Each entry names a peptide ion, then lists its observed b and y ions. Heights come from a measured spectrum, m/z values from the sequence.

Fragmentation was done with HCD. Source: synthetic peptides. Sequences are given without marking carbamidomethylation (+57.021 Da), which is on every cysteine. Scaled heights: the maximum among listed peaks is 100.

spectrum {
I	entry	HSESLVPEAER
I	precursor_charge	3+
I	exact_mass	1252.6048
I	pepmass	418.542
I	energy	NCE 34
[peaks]
653.325 / 4 b6+
601.294 / 100 y5+
554.257 / 30 b5+
504.241 / 39 y4+
441.173 / 25 b4+
375.199 / 34 y3+
354.141 / 8 b3+
304.162 / 4 y2+
301.151 / 40 y5++
225.098 / 20 b2+
175.119 / 26 y1+
}

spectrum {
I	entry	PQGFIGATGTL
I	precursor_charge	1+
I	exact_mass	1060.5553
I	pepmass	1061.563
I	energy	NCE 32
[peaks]
930.468 / 4 b10+
829.420 / 4 b9+
772.399 / 7 b8+
671.351 / 17 b7+
632.361 / 9 y7+
600.314 / 7 b6+
543.293 / 30 b5+
519.277 / 5 y6+
430.208 / 100 b4+
283.140 / 53 b3+
226.119 / 55 b2+
}

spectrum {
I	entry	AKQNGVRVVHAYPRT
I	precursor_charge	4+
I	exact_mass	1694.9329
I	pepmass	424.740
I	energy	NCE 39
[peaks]
952.569 / 3 b9+
942.516 / 3 y8+
843.447 / 6 y7+
754.432 / 8 b7+
748.908 / 6 y13++
744.379 / 14 y6+
684.878 / 16 y12++
627.857 / 11 y11++
607.320 / 47 y5+
580.836 / 2 b11++
549.812 / 2 y9++
545.317 / 6 b10++
536.283 / 29 y4+
476.788 / 3 b9++
427.254 / 8 b8++
377.720 / 5 b7++
373.219 / 51 y3+
372.693 / 13 y6++
363.881 / 2 b10+++
328.198 / 3 b3+
276.167 / 4 y2+
200.139 / 8 b2+
187.113 / 1 y3++
120.066 / 6 y1+
110.071 / 100 imm. H
}

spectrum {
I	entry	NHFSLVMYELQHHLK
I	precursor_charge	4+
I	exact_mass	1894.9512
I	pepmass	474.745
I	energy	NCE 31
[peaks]
904.500 / 32 y7+
775.457 / 33 y6+
698.362 / 32 b6+
662.373 / 16 y5+
649.340 / 16 y10++
599.805 / 100 y9++
599.294 / 55 b5+
534.285 / 97 y8++
486.210 / 46 b4+
452.754 / 12 y7++
399.178 / 26 b3+
397.256 / 20 y3+
388.232 / 11 y6++
260.197 / 17 y2+
252.109 / 42 b2+
147.113 / 24 y1+
}

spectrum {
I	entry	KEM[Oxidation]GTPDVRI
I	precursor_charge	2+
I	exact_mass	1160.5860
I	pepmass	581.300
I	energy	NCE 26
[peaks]
1033.498 / 12 y9+
904.456 / 9 y8+
775.329 / 76 b7+
757.420 / 6 y7+
700.399 / 1 y6+
599.351 / 14 y5+
563.249 / 5 b5+
517.253 / 4 y9++
515.753 / 4 b9++
405.180 / 2 b3+
387.271 / 100 y3+
288.203 / 2 y2+
258.145 / 2 b2+
}

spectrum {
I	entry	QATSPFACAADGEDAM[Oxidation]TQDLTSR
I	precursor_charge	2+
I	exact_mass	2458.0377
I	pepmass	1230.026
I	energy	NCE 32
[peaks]
1827.748 / 24 y17+
1756.711 / 44 y16+
1596.681 / 71 y15+
1525.643 / 58 y14+
1454.606 / 71 y13+
1339.579 / 100 y12+
1153.515 / 51 y10+
1038.488 / 69 y9+
1036.438 / 58 y19++
967.451 / 22 y8+
820.416 / 70 y7+
719.368 / 34 y6+
703.341 / 21 b7+
591.310 / 49 y5+
476.283 / 95 y4+
388.183 / 23 b4+
363.199 / 75 y3+
301.151 / 19 b3+
262.151 / 57 y2+
200.103 / 53 b2+
175.119 / 41 y1+
}